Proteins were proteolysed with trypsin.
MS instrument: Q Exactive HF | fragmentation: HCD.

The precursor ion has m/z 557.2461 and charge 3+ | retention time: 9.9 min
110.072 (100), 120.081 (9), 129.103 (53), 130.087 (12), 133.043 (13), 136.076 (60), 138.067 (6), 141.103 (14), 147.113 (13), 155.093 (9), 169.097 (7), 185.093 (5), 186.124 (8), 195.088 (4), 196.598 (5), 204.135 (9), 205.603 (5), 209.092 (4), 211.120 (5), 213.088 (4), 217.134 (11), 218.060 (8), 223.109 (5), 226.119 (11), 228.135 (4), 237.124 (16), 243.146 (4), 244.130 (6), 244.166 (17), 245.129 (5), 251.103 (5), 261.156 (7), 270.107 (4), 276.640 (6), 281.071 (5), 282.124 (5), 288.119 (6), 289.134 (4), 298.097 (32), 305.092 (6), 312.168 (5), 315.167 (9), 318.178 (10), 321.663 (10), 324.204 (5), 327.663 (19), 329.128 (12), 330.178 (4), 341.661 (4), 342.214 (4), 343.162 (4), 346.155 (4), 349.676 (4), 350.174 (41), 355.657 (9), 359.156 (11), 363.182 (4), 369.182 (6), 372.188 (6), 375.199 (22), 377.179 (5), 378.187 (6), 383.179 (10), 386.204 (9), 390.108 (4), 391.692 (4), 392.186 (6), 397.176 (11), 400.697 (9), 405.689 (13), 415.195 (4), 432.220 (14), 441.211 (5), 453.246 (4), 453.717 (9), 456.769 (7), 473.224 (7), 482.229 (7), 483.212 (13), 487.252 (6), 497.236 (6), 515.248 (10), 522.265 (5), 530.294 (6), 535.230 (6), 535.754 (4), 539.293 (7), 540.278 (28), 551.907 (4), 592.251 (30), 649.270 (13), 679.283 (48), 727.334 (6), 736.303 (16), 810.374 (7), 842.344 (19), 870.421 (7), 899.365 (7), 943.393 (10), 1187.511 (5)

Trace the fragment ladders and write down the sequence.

Precursor at m/z 557.2461 and 3+, hence neutral mass 1668.716 Da.

Beginning at water plus a proton (19.018), read the y ions from the C-terminus:
y1 147.113: +128.095 = K
y2 261.156: +114.043 = N
y3 318.178: +57.022 = G
y4 375.199: +57.021 = G
y5 535.230: +160.031 = C(+57.02)
y6 592.251: +57.021 = G
y7 679.283: +87.032 = S
y8 842.344: +163.061 = Y
y9 943.393: +101.049 = T
y11 1187.511: +244.118 = a gap that fits F + P, or L/I + M (order open)
Between the last y ion and the whole peptide (MH+): 482.21 = residues not identified by this step

The b series goes from the N-terminus, and its starting value is a proton (1.007):
b2 298.097: +297.090 = a gap that fits C(+57.02) + H (order open)
b3 483.212: +185.115 = K(+57.02)
b5 727.334: +244.122 = a gap that fits F + P, or L/I + M (order open)

These singly charged ions give only part of the sequence: [297.090 Da]K(+57.02)[244.122 Da]TYSGC(+57.02)GGNK.

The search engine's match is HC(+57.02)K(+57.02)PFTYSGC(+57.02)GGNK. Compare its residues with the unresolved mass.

297.090 Da is HC(+57.02), whose residues add up to 297.090.
244.122 Da is PF, whose residues add up to 244.121.
Whole peptide: calculated 1668.714 Da, measured 1668.716.

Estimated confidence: high
Peaks accounted for:
Imm-H: 110.07
Imm-Y: 136.08
y1-H2O: 129.10
y7: 679.28
b2: 298.10
y6: 592.25
y4: 375.20
y8: 842.34
b3: 483.21
b6-H2O 2+: 405.69
y1: 147.11
Imm-C(cam): 133.04
y1-NH3: 130.09
internal-PF-CO: 217.13
y9: 943.39
y3: 318.18
Imm-F: 120.08
b5-NH3 2+: 355.66
internal-GC(+57.02): 218.06
y2: 261.16
b6-H2O: 810.37
y5: 535.23
internal-SGC(+57.02): 305.09
y2-NH3: 244.13
b5: 727.33
y6-NH3 2+: 288.12
y11: 1187.51
internal-PF: 245.13
b4-NH3 2+: 282.12
internal-YS: 251.10
internal-YS-CO: 223.11
y2-H2O: 243.15
internal-C(+57.02)K(+57.02): 346.16